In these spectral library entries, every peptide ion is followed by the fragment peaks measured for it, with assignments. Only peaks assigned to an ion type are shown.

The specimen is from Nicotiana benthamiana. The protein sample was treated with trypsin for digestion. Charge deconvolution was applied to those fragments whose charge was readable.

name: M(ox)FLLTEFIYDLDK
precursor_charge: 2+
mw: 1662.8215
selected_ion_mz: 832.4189
mass: [120.0805,129.1023,130.0861,147.1126,227.1753,231.0975,231.1125,261.1597,262.1395,267.1159,295.1107,344.1976,375.2236,378.1664,380.1997,390.1823,392.1812,408.1947,457.2803,490.2500,491.2508,493.2834,521.2789,539.2498,622.3280,635.3012,653.3132,766.3994,913.4651,1024.4958,1042.5081,1125.5511,1143.5549,1238.6312,1256.6392,1351.7095,1369.7217]
RelativeIntensity: [4,3,2,5,2,2,7,3,9,58,68,16,9,8,4,4,3,100,3,13,14,2,5,2,2,2,29,13,23,3,24,2,75,4,73,2,39]
annotation: ["imm(F)","y1-H2O","y1-NH3","y1","int(LL)","int(TE)","b2-CH4SO","int(FL)","y2","a2","b2","b3-CH4SO","y3","int(TEF)","a3","b3-H2O","int(IYD)","b3","b4-CH4SO","y4","int(LTEF)","a4","b4","int(FIYD)","b5","y5-H2O","y5","y6","y7","y8-H2O","y8","y9-H2O","y9","y10-H2O","y10","y11-H2O","y11"]
Conf.: 0.99

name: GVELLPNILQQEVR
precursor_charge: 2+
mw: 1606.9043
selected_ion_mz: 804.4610
mass: [101.0708,102.0548,129.1021,157.0970,175.1187,212.1029,215.1388,243.1337,274.1871,286.1396,325.1871,371.2285,399.2235,484.3129,512.3082,531.2881,659.3461,772.4286,885.5141,999.5558,1079.5823,1096.6095,1209.6946,1322.7756]
RelativeIntensity: [1,2,9,8,4,2,2,4,2,19,1,4,17,6,4,2,3,6,2,3,4,100,11,2]
annotation: ["imm(Q)","imm(E)","a2","b2","y1","int(PN)","int(EL-CO)","int(EL)","y2","b3","int(LPN)","a4","b4","a5","b5","y4","y5","y6","y7","y8","y9-NH3","y9","y10","y11"]
Conf.: 0.99

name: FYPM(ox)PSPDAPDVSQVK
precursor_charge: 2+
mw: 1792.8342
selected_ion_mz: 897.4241
mass: [120.0806,129.1023,136.0756,147.1128,185.0920,217.1003,245.0953,246.1807,283.1439,311.1387,408.1916,429.1801,461.2716,555.2280,560.3401,641.2591,733.3563,772.4196,843.4559,1055.5356,1142.5691,1221.6064,1239.6211,1322.6561,1386.6588,1419.7111,1466.6943,1483.7080,1582.7719,1646.7742]
RelativeIntensity: [2,1,3,3,2,3,64,2,8,3,2,8,4,3,4,2,1,9,9,33,4,4,100,2,9,20,3,77,2,4]
annotation: ["imm(F)","y1-H2O","imm(Y)","y1","int(PS)","int(PM(ox)-CO)","int(PM(ox))","y2","a2","b2","b3","int(PM(ox)PS)","y4","b4","y5","int(PM(ox)PSPD)","y14-H2O++","y7","y8","y10","y11","y12-H2O","y12","y13-CH4SO","y13","y14-CH4SO","y14-NH3","y14","y15-CH4SO","y15"]
Conf.: 0.99

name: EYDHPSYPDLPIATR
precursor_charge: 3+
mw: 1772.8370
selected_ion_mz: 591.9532
mass: [102.0549,110.0712,136.0756,175.1188,183.1491,211.1440,213.0869,326.1708,347.2036,460.2876,527.1882,545.1970,557.3404,560.2338,670.4237,711.2741,729.2830,785.4522,864.3494,874.3360,882.5048,892.3469,1086.4146,1104.4261,1199.4966,1217.5111]
RelativeIntensity: [2,4,12,5,9,4,13,2,14,14,4,4,100,2,6,4,2,5,2,12,7,9,11,25,3,5]
annotation: ["a1","imm(H)","imm(Y)","y1","int(LP-CO)","int(LP)","int(PD)","int(PDL)","y3","y4","b4-H2O","b4","y5","int(PSYPD)","y6","b6-H2O","b6","y7","a7","b7-H2O","y8","b7","b9-H2O","b9","b10-H2O","b10"]
Conf.: 0.99